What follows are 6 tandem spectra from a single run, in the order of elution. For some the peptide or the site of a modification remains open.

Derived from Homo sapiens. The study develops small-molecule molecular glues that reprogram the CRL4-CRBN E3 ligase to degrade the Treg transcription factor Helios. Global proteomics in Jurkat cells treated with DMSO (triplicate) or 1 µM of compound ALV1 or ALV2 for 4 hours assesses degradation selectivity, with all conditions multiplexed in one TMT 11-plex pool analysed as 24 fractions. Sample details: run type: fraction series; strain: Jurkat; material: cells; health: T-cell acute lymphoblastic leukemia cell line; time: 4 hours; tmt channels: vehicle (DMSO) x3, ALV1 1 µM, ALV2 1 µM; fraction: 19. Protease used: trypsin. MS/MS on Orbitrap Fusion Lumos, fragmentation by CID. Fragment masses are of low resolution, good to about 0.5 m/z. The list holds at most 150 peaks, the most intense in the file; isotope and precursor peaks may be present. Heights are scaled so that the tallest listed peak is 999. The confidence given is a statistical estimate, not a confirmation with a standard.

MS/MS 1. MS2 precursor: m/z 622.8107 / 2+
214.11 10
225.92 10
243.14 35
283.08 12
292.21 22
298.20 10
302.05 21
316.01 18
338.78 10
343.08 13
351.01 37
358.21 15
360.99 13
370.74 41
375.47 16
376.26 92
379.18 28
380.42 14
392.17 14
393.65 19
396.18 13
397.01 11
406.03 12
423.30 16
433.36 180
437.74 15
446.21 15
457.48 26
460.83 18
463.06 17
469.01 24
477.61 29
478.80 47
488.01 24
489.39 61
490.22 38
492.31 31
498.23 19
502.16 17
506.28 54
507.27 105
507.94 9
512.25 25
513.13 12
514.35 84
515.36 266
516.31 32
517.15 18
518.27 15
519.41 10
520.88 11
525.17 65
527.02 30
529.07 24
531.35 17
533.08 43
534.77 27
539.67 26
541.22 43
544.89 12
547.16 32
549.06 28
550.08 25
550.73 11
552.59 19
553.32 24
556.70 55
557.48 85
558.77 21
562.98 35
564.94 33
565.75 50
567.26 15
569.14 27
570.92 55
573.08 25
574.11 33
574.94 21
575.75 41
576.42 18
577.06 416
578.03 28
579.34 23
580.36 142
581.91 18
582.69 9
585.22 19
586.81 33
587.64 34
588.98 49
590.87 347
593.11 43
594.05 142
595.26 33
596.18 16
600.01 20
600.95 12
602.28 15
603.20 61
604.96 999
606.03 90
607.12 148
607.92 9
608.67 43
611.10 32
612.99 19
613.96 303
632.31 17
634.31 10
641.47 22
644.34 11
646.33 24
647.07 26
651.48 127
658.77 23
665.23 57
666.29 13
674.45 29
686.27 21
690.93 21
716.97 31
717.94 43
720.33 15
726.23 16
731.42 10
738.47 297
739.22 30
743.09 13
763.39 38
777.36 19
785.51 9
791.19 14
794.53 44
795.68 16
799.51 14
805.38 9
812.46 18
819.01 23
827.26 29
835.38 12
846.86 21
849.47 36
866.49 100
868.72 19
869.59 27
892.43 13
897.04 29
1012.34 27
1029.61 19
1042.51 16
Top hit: NTYQSAM[Oxidation]GK[TMT6plex] (prob. 0.99)
Assigned peaks: y1 at 376.26; b3 at 379.18; y2 at 433.36; b4 at 507.27; y7 2+ at 515.36; y3 at 580.36; prec-H2O 2+ at 613.96; y4 at 651.48; b6 at 665.23; b6 isotope at 666.29; y5 at 738.47; y6-NH3 at 849.47; y6 at 866.49

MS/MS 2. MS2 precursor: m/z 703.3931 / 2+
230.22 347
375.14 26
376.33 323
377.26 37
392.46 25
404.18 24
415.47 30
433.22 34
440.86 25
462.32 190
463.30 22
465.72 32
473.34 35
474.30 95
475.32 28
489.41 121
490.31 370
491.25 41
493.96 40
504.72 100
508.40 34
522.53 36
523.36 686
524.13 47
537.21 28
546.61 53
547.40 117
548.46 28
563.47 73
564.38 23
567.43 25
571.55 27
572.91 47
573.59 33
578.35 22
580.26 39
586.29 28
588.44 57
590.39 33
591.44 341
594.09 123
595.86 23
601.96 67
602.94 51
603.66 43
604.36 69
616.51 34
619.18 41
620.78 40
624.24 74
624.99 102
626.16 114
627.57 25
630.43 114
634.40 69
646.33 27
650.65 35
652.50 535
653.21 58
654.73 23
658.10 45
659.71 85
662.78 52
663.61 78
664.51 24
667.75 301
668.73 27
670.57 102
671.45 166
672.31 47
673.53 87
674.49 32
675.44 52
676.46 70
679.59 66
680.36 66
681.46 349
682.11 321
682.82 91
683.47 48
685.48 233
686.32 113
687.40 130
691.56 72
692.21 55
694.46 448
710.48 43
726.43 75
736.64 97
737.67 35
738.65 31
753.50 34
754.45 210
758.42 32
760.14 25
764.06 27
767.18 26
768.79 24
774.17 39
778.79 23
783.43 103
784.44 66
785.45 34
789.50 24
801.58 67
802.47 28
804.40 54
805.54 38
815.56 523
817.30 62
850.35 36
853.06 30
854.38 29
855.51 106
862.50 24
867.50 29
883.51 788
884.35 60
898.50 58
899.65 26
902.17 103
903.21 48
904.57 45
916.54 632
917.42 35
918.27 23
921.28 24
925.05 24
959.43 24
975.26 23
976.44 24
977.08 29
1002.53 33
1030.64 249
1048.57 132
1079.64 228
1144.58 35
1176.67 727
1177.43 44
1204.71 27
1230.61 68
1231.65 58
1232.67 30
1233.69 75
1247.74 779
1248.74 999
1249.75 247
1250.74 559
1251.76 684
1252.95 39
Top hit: [TMT6plex]-PYTYEFK[TMT6plex] (prob. 0.99)
Assigned peaks: y1 at 376.33; y1 isotope at 377.26; a2 at 462.32; b2 at 490.31; b2 isotope at 491.25; y2 at 523.36; a3 at 563.47; b3 at 591.44; y3-H2O at 634.40; y3 at 652.50; prec-H2O 2+ at 694.46; b4 at 754.45; y4 at 815.56; a5 at 855.51; b5 at 883.51; b5 isotope at 884.35; y5 at 916.54; y5 isotope at 917.42; b6 at 1030.64; y6 at 1079.64

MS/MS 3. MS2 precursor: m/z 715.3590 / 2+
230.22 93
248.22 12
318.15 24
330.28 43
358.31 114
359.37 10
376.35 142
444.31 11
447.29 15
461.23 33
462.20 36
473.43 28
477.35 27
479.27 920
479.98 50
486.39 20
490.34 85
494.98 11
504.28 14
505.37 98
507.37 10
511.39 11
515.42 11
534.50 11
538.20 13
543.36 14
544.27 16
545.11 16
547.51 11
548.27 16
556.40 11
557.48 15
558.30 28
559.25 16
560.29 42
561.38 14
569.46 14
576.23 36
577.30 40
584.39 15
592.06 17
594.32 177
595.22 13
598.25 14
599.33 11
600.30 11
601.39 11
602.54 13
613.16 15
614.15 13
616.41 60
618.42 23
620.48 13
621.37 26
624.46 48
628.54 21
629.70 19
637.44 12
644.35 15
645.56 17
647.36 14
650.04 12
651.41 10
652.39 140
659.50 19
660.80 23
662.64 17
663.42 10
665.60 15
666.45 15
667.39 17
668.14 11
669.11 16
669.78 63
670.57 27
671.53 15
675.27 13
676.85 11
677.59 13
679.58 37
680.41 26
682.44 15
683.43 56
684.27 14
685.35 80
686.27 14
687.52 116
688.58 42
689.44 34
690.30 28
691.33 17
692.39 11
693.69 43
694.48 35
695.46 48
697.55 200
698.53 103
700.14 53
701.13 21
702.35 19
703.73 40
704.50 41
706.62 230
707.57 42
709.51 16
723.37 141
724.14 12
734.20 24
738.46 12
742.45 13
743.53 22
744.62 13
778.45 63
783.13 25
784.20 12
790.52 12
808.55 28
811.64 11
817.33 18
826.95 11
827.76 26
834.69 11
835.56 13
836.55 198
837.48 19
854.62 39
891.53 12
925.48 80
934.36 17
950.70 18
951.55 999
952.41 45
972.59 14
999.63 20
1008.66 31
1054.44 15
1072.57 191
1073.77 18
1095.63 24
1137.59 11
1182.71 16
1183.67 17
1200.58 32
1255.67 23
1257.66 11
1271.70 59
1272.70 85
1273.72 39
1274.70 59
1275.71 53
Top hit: [TMT6plex]-QFFALN[Deamidated]GSC[Carbamidomethyl]R (prob. 0.99)
Assigned peaks: y2-NH3 at 318.15; a1 at 330.28; b1 at 358.31; b1 isotope at 359.37; y4-H2O at 461.23; y4-NH3 at 462.20; a2 at 477.35; y4 at 479.27; b2 at 505.37; y5-H2O at 576.23; y5-NH3 at 577.30; y5 at 594.32; y5 isotope at 595.22; a3 at 624.46; b3 at 652.39; a4 at 695.46; prec-H2O 2+ at 706.62; b4 at 723.37; y7 at 778.45; a5 at 808.55; b5 at 836.55; b5 isotope at 837.48; y8 at 925.48; b6 at 951.55; b6 isotope at 952.41; b7 at 1008.66; y9 at 1072.57; y9 isotope at 1073.77; b8 at 1095.63; b9 at 1255.67

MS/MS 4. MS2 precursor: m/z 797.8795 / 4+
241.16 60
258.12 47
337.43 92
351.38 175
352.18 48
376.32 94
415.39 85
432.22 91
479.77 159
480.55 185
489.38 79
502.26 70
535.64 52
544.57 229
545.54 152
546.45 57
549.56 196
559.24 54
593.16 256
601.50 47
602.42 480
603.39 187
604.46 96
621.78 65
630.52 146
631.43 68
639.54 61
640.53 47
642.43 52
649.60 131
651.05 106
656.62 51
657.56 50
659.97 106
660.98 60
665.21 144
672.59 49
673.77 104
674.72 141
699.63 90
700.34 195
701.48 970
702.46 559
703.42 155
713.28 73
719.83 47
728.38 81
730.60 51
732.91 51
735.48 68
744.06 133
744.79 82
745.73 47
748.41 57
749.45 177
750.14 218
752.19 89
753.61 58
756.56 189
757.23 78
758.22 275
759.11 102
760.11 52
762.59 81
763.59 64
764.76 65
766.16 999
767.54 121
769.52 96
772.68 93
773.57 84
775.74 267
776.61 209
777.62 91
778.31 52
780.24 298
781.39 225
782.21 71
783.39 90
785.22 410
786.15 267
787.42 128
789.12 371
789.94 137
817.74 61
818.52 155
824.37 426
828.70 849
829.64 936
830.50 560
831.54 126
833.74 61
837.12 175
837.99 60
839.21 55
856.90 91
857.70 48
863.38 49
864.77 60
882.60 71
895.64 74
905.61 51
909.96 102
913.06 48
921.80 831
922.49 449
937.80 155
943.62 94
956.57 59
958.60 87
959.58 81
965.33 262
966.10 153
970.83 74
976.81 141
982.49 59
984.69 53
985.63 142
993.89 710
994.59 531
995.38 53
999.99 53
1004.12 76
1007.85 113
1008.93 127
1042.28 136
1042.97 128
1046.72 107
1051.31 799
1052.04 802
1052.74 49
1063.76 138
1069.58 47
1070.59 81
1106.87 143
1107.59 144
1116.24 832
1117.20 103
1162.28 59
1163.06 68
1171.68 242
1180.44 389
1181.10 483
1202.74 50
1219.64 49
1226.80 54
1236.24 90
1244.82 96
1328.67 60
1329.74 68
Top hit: [TMT6plex]-AMLGVQEEDGSWSAVTLSN[Deamidated]DHNAQNER (prob. 0.40); alternatively [TMT6plex]-AMLGVQEEDGSWSAVTLSNDHNAQN[Deamidated]ER (prob. 0.15); alternatively [TMT6plex]-AMLGVQEEDGSWSAVTLSNDHN[Deamidated]AQNER (prob. 0.15); alternatively [TMT6plex]-AMLGVQEEDGSWSAVTLSNDHNAQNER picked at isotope +1 (prob. 0.15)
Either deamidation, or the instrument picked a heavier isotope.
Assigned peaks, taking the likeliest candidate: b2 at 432.22; b4 at 602.42; b4 isotope at 603.39; b5 at 701.48; b5 isotope at 702.46; y13 2+ at 750.14; y14 2+ at 785.22; y15 2+ at 828.70; b14-H2O 2+ at 837.12; y16 2+ at 921.80; b7 at 958.60; y18 2+ or b17-H2O 2+ at 993.89; y19 2+ at 1051.31; b8-H2O at 1069.58; b8-NH3 at 1070.59; y20 2+ at 1116.24; y21 2+ at 1180.44; b9 at 1202.74; y22 2+ at 1244.82; b11-H2O at 1328.67

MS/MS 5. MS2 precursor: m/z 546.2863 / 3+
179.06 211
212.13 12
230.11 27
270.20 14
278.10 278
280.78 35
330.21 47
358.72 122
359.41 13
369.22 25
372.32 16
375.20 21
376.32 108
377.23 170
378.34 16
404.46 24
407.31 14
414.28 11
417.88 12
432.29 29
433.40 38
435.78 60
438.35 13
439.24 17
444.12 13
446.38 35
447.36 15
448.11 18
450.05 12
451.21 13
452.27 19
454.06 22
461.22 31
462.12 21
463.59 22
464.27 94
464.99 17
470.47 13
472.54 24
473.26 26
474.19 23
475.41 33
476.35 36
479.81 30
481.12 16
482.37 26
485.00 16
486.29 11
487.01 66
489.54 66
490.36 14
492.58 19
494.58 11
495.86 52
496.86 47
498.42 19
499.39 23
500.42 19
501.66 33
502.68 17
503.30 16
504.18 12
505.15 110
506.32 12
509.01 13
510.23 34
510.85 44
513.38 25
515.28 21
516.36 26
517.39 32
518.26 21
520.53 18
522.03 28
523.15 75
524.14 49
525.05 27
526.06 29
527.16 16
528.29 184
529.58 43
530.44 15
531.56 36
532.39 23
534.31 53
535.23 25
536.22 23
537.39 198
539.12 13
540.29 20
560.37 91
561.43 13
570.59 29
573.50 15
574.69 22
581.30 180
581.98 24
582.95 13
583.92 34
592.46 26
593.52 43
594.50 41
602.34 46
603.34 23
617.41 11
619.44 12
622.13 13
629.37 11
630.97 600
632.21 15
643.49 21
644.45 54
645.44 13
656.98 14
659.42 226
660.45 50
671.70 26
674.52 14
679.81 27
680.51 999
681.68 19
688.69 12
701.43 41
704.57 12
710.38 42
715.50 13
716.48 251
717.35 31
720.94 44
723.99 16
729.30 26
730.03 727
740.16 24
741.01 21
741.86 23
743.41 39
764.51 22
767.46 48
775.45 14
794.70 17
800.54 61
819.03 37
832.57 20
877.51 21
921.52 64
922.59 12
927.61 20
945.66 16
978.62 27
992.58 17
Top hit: [TMT6plex]-C[Carbamidomethyl]VAVGPGGYAVVVC[Carbamidomethyl] (prob. 0.99)
Assigned peaks: y1 at 179.06; y2 at 278.10; b5 2+ at 358.72; y3 at 377.23; y3 isotope at 378.34; b8 2+ at 464.27; y4 at 476.35; b3 at 560.37; b3 isotope at 561.43; b10 2+ at 581.30; b11 2+ at 630.97; b4 at 659.42; b4 isotope at 660.45; b12 2+ at 680.51; y6 at 710.38; b5 at 716.48; b5 isotope at 717.35; b13 2+ at 730.03; y7 at 767.46; y9 at 921.52; y9 isotope at 922.59; b8 at 927.61

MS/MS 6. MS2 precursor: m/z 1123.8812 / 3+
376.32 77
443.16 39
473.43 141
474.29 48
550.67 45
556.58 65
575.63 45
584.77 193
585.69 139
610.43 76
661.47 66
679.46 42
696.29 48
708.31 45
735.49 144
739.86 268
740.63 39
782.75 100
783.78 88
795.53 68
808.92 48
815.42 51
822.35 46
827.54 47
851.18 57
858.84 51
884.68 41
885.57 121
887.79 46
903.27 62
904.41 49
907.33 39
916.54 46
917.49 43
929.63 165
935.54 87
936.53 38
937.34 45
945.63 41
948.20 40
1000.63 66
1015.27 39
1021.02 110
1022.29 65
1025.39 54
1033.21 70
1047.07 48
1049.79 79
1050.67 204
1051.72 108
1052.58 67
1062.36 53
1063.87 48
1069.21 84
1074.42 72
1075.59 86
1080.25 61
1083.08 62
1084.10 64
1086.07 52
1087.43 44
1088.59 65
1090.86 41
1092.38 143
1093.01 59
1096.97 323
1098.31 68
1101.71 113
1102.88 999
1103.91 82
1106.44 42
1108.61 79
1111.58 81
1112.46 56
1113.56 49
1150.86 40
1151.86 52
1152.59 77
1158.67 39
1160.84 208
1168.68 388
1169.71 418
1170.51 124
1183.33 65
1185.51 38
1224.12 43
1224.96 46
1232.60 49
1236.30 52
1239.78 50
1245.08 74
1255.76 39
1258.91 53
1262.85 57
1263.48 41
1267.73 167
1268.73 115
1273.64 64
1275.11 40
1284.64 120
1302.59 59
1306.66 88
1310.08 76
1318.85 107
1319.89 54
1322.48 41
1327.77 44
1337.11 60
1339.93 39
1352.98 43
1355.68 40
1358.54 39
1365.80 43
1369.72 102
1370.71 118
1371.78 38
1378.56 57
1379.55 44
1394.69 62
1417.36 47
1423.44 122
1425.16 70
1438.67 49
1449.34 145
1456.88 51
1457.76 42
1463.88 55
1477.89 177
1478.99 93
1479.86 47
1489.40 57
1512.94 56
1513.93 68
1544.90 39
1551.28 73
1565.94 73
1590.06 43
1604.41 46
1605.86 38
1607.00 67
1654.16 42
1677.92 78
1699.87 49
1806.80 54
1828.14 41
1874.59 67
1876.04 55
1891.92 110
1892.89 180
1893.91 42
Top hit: [TMT6plex]-LGSTFSLDTSMSM[Oxidation]NSSPLVGPEC[Carbamidomethyl]DHPK[TMT6plex] picked at isotope +1 (prob. 0.90)
Assigned peaks: y1 at 376.32; y2 at 473.43; y2 isotope at 474.29; y3 at 610.43; b5 at 735.49; y5 at 885.57; b7 at 935.54; b7 isotope at 936.53; y16 2+ at 1000.63; b8 at 1050.67; b19-H2O 2+ at 1092.38; y7 at 1111.58; y7 isotope at 1112.46; y8 at 1168.68; y9 at 1267.73; y9 isotope at 1268.73; b11 at 1369.72; b12 at 1456.88; b12 isotope at 1457.76; y11 at 1477.89; y11 isotope at 1478.99; y26 2+ at 1513.93; b16 at 1891.92